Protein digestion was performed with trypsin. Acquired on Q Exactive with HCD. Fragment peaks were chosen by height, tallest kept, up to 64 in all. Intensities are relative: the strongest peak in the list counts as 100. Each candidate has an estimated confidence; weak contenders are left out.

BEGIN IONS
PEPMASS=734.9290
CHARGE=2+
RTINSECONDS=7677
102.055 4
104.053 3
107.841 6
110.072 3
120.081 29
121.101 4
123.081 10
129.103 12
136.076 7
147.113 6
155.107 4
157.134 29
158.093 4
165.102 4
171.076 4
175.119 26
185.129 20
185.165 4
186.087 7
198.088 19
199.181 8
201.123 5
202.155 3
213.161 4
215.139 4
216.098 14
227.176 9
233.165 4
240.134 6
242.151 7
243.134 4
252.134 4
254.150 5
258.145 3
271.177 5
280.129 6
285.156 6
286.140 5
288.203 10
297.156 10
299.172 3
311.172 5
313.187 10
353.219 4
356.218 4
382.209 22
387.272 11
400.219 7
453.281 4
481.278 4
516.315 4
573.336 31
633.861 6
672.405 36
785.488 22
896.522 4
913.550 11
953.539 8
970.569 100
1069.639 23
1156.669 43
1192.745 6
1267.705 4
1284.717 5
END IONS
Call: ALQSVGQIVGEVLR
P(correct): 0.99
Modifications: none
Elemental formula: C64H113N19O20
Theoretical neutral mass: 1467.8409 Da
Precursor error: +1.7 ppm
Bond coverage: 12 of 13
Fragment assignments: immonium E at 102.06, a2 at 157.13, y1-NH3 at 158.09, y1 at 175.12, b2 at 185.13, internal IV-CO at 185.17, internal GQ at 186.09, internal QS-H2O at 198.09, internal IV at 213.16, internal QS at 216.10, internal LQ at 242.15, y2-NH3 at 271.18, internal VGQ at 285.16, internal VGE at 286.14, y2 at 288.20, internal GQI at 299.17, b3 at 313.19, b4-H2O at 382.21, y3 at 387.27, b4 at 400.22, b5-H2O at 481.28, y4 at 516.32, y5 at 573.34, y12-H2O 2+ at 633.86, y6 at 672.41, y7 at 785.49, b9 at 896.52, y8 at 913.55, b10 at 953.54, y9 at 970.57, y10 at 1069.64, y11 at 1156.67, y12-NH3 at 1267.71, y12 at 1284.72